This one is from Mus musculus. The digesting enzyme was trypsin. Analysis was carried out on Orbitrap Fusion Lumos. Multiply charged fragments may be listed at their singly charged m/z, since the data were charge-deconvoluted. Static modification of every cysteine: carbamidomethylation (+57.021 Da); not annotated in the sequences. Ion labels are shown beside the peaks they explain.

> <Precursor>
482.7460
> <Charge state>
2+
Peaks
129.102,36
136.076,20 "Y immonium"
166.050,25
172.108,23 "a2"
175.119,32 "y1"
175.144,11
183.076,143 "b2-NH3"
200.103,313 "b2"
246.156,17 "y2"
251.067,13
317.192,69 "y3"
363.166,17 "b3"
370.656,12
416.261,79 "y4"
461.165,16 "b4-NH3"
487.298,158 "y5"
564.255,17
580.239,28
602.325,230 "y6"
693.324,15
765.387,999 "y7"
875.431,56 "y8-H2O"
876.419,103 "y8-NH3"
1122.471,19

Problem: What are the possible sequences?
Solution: AQYDAVAAR
Certainty: 99%
Other possibilities: none in contention

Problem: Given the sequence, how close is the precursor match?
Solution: Compared with the calculated m/z (482.7460), the error amounts to +0.1 ppm.

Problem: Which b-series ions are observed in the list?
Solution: b2 and b3.

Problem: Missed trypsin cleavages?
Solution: Missed cleavages: none.